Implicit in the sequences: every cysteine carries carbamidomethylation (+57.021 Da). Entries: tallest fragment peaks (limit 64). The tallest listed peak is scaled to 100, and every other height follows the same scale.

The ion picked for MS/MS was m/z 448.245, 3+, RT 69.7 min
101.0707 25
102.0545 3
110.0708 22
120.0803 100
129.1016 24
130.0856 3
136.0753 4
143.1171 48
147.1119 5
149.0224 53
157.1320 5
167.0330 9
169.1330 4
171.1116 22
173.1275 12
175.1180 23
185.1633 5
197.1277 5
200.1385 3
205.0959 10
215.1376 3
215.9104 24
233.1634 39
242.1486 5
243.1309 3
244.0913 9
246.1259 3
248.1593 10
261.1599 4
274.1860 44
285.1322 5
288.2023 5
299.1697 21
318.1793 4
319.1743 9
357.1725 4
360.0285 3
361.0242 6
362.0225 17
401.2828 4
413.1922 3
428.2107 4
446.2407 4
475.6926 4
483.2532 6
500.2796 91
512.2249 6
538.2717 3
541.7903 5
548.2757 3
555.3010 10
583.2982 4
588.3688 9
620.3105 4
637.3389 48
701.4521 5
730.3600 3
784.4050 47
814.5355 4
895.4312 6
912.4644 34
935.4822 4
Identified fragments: 175.1180 [y1] | 274.1860 [y2] | 500.2796 [y4] | 637.3389 [y5] | 319.1743 [y5 2+] | 784.4050 [y6] | 912.4644 [y7] | 541.7903 [y9 2+] | 261.1599 [b2] | 318.1793 [b3] | 483.2532 [y4-NH3] | 620.3105 [y5-NH3] | 895.4312 [y7-NH3] | 233.1634 [a2] | 143.1171 [internal-GI-CO] | 171.1116 [internal-GI] | 205.0959 [internal-FG] | 242.1486 [internal-IQ] | 285.1322 [internal-FH] | 299.1697 [internal-GIQ] | 413.1922 [internal-QFH] | 446.2407 [internal-FGIQ] | 101.0707 [Imm-Q] | 102.0545 [Imm-E] | 110.0708 [Imm-H] | 120.0803 [Imm-F]
Peptide matches:
1. IFGIQFHPEVR [0.99]
Modified residues: none
Calculated monoisotopic mass: 1341.7194 Da
Backbone bonds with an ion: 8 of 10
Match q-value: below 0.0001
Source protein: GMP synthase [glutamine-hydrolyzing] (guaA, Q8DU81)
Protein positions: 170-180
Species: Streptococcus mutans
Measured neutral mass: 1341.713 Da
Stretches of unproven order: I1-F2, P8-E9

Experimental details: Sample origin: Streptococcus mutans serotype C. Conditions of this sample: material: cytoplasmic membrane; medium: Terleckyj defined medium; genotype: srtA deletion. The enzyme used for digestion was trypsin. MS used: Q Exactive HF.